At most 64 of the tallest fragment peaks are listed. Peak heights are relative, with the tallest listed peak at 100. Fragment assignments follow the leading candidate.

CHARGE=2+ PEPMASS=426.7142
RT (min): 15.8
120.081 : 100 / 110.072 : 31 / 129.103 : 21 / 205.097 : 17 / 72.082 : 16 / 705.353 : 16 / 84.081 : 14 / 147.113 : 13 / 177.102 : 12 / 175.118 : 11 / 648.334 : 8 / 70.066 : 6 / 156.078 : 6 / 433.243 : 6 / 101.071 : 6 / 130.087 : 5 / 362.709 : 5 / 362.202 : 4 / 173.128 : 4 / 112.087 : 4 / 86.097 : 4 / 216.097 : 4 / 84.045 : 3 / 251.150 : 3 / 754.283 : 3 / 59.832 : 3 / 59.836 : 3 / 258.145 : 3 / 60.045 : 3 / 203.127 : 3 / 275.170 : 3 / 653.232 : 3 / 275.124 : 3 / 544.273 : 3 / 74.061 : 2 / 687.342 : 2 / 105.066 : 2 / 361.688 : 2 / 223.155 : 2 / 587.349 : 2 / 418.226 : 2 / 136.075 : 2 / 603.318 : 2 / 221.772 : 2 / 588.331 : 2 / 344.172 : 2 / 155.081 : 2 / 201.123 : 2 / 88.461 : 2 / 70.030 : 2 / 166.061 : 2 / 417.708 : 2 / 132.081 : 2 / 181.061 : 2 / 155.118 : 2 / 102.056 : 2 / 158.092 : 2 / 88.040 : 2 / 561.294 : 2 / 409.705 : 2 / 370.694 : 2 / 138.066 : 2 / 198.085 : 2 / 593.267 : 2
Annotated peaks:
mz,ion
147.11,y1 +K
275.17,y2 +Q
362.20,y3 +S
433.24,y4 +A
561.29,y5 +Q
648.33,y6 +S
705.35,y7 +G
205.10,b2 +FG
129.10,y1-H2O
130.09,y1-NH3
258.15,y2-NH3
544.27,y5-NH3
687.34,y7-H2O
344.17,y7-H2O^2
177.10,a2
417.71,parent-H2O^2
198.09,internal SQ-H2O
216.10,internal SQ
60.05,immonium S
84.05,immonium Q-NH3
84.08,immonium K-NH3
101.07,immonium Q
120.08,immonium F
Possible peptides: {"FGSQASQK": "99%"}
Elemental formula: C36H57N11O13 | Mass error: +0.1 ppm | Matched intensity: 61% | Protein match: ADP-ribosylation factor GTPase-activating protein 1 (ARFGAP1, Q8N6T3) | Residues: 232-239 | Organism: Homo sapiens | Neutral mass: 851.414 Da | Residues whose order the peaks leave open: none

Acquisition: Biological source: Homo sapiens. The study asks which proteins interact with the previously uncharacterised protein CYYR1. HEK293 cells were transfected with GFP-CYYR1 or GFP alone, and lysates were purified on GFP-Trap resin and compared by label-free quantitative proteomics, with five biological replicates per condition. Experimental condition: strain: HEK293; material: cell lysate; extract: GFP-Trap affinity pull-down. The peptides result from digestion with trypsin. Mass spectrometer: Q Exactive HF-X. Fragmentation method: HCD.